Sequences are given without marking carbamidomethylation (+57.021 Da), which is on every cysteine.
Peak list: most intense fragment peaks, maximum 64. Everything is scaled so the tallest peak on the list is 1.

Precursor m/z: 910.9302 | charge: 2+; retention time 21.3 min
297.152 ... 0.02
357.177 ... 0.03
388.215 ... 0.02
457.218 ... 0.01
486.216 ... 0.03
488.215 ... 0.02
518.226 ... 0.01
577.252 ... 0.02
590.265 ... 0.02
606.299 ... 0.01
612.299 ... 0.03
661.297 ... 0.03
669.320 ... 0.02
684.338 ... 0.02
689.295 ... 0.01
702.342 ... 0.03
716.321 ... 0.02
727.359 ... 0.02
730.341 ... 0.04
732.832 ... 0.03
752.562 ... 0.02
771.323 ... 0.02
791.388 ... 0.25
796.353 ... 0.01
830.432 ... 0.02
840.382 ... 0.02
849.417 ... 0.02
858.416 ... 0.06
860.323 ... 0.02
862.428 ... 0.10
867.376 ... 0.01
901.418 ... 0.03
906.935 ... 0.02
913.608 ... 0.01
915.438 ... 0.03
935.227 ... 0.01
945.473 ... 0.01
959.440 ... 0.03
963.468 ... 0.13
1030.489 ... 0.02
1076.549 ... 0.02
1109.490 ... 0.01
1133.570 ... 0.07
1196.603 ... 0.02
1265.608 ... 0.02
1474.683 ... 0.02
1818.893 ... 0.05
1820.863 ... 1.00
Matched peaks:
y8+	791.388
y9+	862.428
y10+	963.468
y11+	1076.549
y12+	1133.570
b3+	357.177
b4+	486.216
b8+	858.416
b9+	959.440
b10+	1030.489
y10-H2O+	945.473
b8-H2O+	840.382
precursor+	1820.863
Match: LQDEAMGITAPANTSSSK, highly likely
Modified residues: none
Explained intensity: 72%
Source protein: DUF3752 domain-containing protein (PDIGIT_LOCUS2356, A0A9W4U6M0)
Species: Periconia digitata

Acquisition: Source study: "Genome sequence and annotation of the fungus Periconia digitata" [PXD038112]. The sample originates from Periconia digitata. Conditions of this sample: strain: Y3 (CNCM I-4278); material: mycelium. The peptides come from proteins digested with trypsin. Tandem mass spectra were obtained on timsTOF Pro.